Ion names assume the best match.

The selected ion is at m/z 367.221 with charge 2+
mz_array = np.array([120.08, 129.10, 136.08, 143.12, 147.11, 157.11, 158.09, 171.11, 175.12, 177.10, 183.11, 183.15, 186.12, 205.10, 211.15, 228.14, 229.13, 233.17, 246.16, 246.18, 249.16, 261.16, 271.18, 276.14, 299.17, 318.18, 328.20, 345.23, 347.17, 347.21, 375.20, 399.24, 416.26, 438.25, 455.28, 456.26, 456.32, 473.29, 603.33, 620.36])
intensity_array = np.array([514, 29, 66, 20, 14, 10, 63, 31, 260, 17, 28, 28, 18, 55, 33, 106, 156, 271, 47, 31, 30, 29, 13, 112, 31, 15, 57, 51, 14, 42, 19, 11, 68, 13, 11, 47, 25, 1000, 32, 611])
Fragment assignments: 120.08 [F immonium]; 143.12 [int(AV-CO)]; 157.11 [y1-H2O]; 158.09 [y1-NH3]; 171.11 [int(AV)]; 175.12 [y1]; 177.10 [int(FG-CO)]; 205.10 [int(FG)]; 228.14 [int(GAV)]; 229.13 [y2-NH3]; 233.17 [a2]; 246.16 [y2]; 261.16 [b2]; 276.14 [int(FGA)]; 299.17 [int(GAVA)]; 318.18 [b3]; 328.20 [y3-NH3]; 345.23 [y3]; 375.20 [int(FGAV)]; 399.24 [y4-NH3]; 416.26 [y4]; 456.26 [y5-NH3]; 473.29 [y5]; 603.33 [y6-NH3]; 620.36 [y6]
Sequence: IFGAVAR - 99%
Chemical formula: C34H56N10O8 | Bonds covered: 6 of 6 | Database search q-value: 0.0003 | Protein: Large ribosomal subunit protein uL14 (rplN, Q1Q147) | Residues: 98-104 | Neutral mass: 732.427 Da | Order not fixed by the main ion series: none

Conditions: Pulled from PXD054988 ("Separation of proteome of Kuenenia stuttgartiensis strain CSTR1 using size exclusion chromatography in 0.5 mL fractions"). This sample is of Candidatus Kuenenia stuttgartensis origin. Sample conditions: run type: fraction series; strain: CSTR1; material: cell extract; extract: size exclusion fraction F3 (0.5 mL); fraction: F3. Cleaved with trypsin. Instrument and fragmentation method: Orbitrap Fusion, HCD.